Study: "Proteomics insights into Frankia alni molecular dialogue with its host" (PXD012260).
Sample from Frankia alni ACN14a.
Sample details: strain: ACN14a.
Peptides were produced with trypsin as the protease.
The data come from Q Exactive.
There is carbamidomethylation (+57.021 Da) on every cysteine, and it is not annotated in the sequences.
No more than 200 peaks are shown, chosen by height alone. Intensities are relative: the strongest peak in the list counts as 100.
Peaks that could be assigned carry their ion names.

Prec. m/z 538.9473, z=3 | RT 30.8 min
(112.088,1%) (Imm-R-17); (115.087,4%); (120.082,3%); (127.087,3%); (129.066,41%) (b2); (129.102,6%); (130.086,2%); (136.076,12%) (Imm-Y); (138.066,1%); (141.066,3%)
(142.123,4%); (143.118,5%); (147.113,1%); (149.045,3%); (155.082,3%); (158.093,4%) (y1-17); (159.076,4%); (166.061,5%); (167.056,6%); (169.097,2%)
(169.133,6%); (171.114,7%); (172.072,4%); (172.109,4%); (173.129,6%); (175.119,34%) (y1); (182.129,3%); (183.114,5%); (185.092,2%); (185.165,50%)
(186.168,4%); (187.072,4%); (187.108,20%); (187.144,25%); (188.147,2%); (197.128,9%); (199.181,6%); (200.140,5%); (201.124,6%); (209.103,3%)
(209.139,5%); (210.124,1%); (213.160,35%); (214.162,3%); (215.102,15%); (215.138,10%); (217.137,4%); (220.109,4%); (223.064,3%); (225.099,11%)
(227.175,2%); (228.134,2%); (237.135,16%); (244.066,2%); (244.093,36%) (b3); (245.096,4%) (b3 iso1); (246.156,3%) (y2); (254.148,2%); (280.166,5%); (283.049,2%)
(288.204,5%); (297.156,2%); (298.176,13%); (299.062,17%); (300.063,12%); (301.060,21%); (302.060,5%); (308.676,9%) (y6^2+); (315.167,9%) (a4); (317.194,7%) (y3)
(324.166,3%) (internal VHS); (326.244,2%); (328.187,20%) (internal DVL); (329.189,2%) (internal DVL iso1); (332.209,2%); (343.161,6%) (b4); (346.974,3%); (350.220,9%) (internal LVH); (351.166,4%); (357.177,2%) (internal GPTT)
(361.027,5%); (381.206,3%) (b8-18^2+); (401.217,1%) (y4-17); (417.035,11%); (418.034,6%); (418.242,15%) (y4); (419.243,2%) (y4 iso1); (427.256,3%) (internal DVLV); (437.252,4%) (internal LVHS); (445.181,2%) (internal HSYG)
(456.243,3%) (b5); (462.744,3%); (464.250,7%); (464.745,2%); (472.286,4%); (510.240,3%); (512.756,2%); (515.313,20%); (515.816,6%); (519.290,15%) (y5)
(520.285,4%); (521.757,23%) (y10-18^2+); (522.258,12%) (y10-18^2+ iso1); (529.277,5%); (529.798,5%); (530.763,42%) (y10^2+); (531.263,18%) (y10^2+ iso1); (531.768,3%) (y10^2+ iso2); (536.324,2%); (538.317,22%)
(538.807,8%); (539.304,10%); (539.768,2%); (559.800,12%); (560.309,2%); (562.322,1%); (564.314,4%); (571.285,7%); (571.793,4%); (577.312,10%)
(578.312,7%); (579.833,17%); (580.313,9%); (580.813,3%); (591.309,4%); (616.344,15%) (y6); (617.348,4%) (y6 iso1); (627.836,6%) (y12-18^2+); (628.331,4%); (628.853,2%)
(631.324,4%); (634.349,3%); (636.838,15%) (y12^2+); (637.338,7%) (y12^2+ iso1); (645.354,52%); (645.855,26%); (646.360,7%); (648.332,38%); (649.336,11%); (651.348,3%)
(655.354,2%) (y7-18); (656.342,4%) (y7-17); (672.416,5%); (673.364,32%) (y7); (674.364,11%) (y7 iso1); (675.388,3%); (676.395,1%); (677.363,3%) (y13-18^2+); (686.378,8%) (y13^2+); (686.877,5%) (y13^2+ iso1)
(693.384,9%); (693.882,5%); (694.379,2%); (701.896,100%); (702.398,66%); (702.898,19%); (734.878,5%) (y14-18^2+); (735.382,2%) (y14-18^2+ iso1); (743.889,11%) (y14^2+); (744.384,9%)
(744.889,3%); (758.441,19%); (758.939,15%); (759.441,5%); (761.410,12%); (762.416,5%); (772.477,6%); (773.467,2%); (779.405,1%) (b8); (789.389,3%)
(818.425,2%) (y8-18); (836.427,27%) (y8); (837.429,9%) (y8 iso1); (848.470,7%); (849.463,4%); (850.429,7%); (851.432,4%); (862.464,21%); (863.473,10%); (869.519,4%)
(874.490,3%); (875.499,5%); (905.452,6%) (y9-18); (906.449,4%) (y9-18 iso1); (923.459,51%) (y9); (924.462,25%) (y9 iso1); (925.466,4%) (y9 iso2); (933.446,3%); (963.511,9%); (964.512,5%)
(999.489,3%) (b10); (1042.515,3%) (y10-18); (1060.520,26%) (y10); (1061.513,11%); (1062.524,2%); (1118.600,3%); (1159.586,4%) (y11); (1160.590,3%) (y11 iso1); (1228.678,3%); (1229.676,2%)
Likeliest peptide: GADVLVHSYGPTTAAR, 0.99
Monoisotopic mass: 1613.8162 Da | Intensity explained: 35% | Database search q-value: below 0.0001 | Neutral mass: 1613.820 Da | Residues whose order the peaks leave open: G1-A2
Looks chimeric with: ITTIGSSELR [z=2] - b2 215.138, y2 288.204, y5 591.309, y6 648.332, y8 862.464, y9 963.511